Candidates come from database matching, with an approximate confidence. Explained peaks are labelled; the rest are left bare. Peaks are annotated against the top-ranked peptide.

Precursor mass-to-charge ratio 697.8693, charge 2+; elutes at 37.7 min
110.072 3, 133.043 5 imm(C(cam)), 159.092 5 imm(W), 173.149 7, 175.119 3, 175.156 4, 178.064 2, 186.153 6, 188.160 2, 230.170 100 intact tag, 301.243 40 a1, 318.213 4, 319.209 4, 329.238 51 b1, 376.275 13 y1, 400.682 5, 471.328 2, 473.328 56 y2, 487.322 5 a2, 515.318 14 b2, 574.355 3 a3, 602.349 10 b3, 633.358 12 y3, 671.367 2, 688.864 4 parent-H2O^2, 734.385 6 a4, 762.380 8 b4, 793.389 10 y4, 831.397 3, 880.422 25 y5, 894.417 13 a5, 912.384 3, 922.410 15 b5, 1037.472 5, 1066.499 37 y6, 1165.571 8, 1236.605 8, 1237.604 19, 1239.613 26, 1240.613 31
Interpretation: [TMT6plex]-VWSC[Carbamidomethyl]C[Carbamidomethyl]PK[TMT6plex]
Chance of being right: 0.99
Mods: a TMT 6/10/11-plex tag on the N-terminus, carbamidomethylation on C4, carbamidomethylation on C5 and a TMT 6/10/11-plex tag on K7; Theoretical neutral mass: 1393.7252 Da

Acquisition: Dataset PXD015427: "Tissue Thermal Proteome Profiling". Sampled organism(s): Rattus norvegicus. Enzyme: trypsin. Peptides were fragmented with HCD and the spectra were recorded on Q Exactive.